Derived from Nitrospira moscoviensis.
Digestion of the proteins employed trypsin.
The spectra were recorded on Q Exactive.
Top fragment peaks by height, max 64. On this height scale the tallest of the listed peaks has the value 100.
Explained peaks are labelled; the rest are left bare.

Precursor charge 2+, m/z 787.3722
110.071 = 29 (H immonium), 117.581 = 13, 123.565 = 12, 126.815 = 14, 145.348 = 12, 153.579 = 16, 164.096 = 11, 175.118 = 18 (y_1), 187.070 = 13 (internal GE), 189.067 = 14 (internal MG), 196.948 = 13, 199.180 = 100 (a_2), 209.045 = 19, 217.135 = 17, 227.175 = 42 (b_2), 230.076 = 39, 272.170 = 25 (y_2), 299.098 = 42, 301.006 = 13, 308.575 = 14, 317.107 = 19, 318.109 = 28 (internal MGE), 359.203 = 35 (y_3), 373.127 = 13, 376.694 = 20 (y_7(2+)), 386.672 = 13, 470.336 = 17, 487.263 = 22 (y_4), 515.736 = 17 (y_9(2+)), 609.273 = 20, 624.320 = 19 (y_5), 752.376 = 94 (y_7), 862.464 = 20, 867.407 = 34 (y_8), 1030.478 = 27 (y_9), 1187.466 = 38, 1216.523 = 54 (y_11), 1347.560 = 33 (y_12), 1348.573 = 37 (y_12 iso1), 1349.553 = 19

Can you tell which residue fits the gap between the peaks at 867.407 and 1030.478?
Peak-to-peak difference 163.071; matches tyrosine (Y), residue mass 163.063.

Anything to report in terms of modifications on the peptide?
Modifications to report: none.

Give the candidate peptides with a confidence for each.
IIMGEYDGAHQSPR
Estimated confidence: 99%

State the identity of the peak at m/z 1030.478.
It is y_9 at m/z 1030.478: the last 9 residues (YDGAHQSPR), charge 1+.

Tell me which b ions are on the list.
b2.

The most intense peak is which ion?
The peak at m/z 199.180 is a_2: the first 2 residues (II), charge 1+, minus CO.

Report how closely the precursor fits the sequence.
The theoretical value, m/z 787.3750, yields a relative error of -3.6 ppm.